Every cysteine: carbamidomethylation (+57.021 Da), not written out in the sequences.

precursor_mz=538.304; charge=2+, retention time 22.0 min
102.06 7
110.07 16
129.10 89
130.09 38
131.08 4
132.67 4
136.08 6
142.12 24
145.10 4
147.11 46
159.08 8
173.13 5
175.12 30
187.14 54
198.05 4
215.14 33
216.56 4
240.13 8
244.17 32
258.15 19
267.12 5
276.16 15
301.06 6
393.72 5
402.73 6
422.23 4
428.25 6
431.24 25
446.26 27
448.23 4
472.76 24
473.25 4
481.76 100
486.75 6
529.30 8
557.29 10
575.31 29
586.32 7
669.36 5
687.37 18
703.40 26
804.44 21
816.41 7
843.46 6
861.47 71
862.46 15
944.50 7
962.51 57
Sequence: ITGTKEGIEK [high, 99%]
Modifications: none
Intensity explained: 84%
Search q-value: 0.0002
From protein: Vigilin (HDLBP, Q00341)
Residues: 198-207
Organism: Homo sapiens
Residues whose order the peaks leave open: none
Ion assignments:
147.11	y1
276.16	y2
446.26	y4
575.31	y5
703.40	y6
804.44	y7
402.73	y7^2
861.47	y8
431.24	y8^2
962.51	y9
481.76	y9^2
215.14	b2
687.37	b7
129.10	y1-H2O
130.09	y1-NH3
258.15	y2-H2O
428.25	y4-H2O
557.29	y5-H2O
393.72	y7-H2O^2
843.46	y8-H2O
422.23	y8-H2O^2
944.50	y9-H2O
472.76	y9-H2O^2
473.25	y9-NH3^2
669.36	b7-H2O
187.14	a2
244.17	a3
529.30	precursor-H2O^2
131.08	internal-TG-CO
159.08	internal-TG
102.06	imm. E

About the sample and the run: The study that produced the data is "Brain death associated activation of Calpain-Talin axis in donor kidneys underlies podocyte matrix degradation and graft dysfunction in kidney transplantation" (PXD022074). The specimen is from Homo sapiens. Recorded for this sample: run type: fraction series; material: kidney cortex biopsy, pooled; fraction: gel slice 06. The digest was prepared with trypsin. The measurements were made on Q Exactive HF.